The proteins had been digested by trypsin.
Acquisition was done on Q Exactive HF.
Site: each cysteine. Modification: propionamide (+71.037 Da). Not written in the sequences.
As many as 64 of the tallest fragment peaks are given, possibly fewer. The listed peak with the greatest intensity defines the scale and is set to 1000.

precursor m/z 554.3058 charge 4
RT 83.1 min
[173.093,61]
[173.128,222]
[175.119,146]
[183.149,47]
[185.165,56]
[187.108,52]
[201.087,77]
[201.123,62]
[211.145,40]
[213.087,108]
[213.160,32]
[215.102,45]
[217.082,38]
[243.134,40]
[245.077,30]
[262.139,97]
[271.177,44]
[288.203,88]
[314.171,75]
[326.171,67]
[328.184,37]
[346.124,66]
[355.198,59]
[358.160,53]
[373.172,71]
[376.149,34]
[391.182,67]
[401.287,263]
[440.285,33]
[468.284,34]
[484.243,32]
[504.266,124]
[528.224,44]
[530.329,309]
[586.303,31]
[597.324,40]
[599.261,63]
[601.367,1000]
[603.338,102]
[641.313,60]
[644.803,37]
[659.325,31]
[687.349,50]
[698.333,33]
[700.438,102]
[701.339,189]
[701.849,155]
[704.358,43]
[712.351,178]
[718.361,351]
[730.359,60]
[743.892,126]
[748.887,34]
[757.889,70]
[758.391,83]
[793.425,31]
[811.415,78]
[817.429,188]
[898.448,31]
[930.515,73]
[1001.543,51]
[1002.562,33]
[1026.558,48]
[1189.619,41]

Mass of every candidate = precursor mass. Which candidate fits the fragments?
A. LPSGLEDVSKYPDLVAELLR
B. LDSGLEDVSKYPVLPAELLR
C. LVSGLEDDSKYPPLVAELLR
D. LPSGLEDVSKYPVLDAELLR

Selected: A, LPSGLEDVSKYPDLVAELLR. Matching b and y ions: 18 for A, 6 for B, 10 for C and 15 for D.

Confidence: 99%
Annotation: internal-AE-CO at 173.093, y1 at 175.119, a2 at 183.149, internal-LV-CO at 185.165, internal-VS at 187.108, internal-AE at 201.087, b2 at 211.145, internal-PD at 213.087, internal-LV at 213.160, internal-DV at 215.102, internal-ED-CO at 217.082, internal-LE at 243.134, internal-ED at 245.077, y2-NH3 at 271.177, y2 at 288.203, internal-AEL at 314.171, internal-PDL at 326.171, internal-DLV at 328.184, b4 at 355.198, internal-LED at 358.160, internal-YPD at 376.149, y3 at 401.287, a5 at 440.285, b5 at 468.284, internal-PSGLE at 484.243, y4 at 530.329, b11-H2O++ at 586.303, b6 at 597.324, y5 at 601.367, y6 at 700.438, b13++ at 701.339, b7 at 712.351, b14-H2O++ at 748.887, b14++ at 757.889, b14++ iso1 at 758.391, b8 at 811.415, b9 at 898.448, y16++ at 930.515, b10 at 1026.558, b11 at 1189.619
Apparently also in the isolation window: SLTDELALVDVLEDK [z=3] - b2 at 201.123, y2 at 262.139, y3 at 391.182, y4 at 504.266, y5 at 603.338, b6 at 659.325, y6 at 718.361, b7 at 730.359, y7 at 817.429